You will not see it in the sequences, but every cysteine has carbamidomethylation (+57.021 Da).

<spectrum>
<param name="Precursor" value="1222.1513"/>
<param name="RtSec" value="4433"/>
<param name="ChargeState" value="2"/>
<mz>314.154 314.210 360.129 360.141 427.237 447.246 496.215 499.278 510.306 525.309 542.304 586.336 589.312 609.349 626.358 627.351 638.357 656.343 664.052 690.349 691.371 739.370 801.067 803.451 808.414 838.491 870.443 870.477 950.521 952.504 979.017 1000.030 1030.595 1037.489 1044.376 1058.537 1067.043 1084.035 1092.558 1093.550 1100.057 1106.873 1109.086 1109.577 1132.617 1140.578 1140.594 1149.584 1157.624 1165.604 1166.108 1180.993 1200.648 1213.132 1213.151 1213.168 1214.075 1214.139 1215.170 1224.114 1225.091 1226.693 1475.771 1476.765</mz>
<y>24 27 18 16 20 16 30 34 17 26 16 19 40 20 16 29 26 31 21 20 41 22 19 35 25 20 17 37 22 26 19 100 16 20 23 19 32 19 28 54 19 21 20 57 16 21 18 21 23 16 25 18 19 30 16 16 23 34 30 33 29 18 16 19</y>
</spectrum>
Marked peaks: 589.31: y5, 803.45: y7, 950.52: y8, 1000.03: y18²⁺, 1165.60: y21²⁺, 314.21: b3, 542.30: b5, 656.34: b6, 870.48: b8, 1157.62: b11, 1092.56: b20²⁺, 1100.06: y20-H2O²⁺, 427.24: b4-H2O, 739.37: b7-H2O, 952.50: b9-NH3, 1140.59: b11-NH3, 1475.77: b14-H2O, 1476.77: b14-NH3, 1084.04: b20-NH3²⁺, 1140.58: b21-NH3²⁺, 1213.15: prec-H2O²⁺, 360.14: internal TEE, 1166.11: y21²⁺ 13C
First choice: LISMPNTIVTSHQAFLTEEALK
Est. probability: 0.99
PTMs: none
Precursor error: +2.1 ppm
Intensity explained: 38%
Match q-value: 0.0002
Neutral mass: 2442.288 Da
Stretches of unproven order: I2-S3, T7-I8, V9-S11, H12-A14, L16-T17, E18-A20, L21-K22

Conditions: Sample from Adineta vaga. Experimental condition: material: whole animal soluble protein extract. The sample was digested using trypsin. Instrument for these spectra: timsTOF Pro.